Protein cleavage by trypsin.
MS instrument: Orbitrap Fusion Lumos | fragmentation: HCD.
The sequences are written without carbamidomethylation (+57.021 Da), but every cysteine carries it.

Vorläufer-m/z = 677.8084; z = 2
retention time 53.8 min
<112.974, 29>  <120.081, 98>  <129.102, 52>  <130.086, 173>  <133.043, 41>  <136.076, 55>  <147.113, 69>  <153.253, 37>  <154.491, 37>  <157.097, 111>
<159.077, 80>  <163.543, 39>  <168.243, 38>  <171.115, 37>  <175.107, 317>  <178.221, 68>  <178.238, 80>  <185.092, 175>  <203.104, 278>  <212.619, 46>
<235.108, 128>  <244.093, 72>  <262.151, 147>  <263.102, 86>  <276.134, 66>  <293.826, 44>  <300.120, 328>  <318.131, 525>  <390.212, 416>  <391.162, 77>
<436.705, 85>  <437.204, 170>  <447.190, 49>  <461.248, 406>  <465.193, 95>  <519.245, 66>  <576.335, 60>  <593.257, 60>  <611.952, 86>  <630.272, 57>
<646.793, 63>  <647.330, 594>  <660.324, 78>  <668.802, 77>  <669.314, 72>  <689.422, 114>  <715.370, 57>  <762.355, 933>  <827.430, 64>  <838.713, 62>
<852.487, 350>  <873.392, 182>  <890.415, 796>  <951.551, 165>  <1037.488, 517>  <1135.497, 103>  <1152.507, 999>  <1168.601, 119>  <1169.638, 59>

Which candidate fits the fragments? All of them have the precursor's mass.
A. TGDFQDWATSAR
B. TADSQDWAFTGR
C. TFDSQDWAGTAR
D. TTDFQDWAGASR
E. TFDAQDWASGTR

D fits best. Match counts for b and y ions: 1 for A, 0 for B, 0 for C, 13 for D and 0 for E.

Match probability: 0.99
Fragment matches:
  262.151 y2 +SR
  390.212 y4 +GA
  461.248 y5 +A
  647.330 y6 +W
  762.355 y7 +D
  890.415 y8 +Q
  1037.488 y9 +F
  519.245 y9^2
  1152.507 y10 +D
  203.104 b2 +TT
  318.131 b3 +D
  465.193 b4 +F
  593.257 b5 +Q
  873.392 y8-NH3
  436.705 y8-H2O^2
  437.204 y8-NH3^2
  1135.497 y10-NH3
  185.092 b2-H2O
  300.120 b3-H2O
  447.190 b4-H2O
  175.107 a2
  668.802 precursor-H2O^2
  159.077 int(AS)
  235.108 int(DF-CO)
  244.093 int(QD)
  263.102 int(DF)
  276.134 int(FQ)
  391.162 int(DFQ)
  120.081 F immonium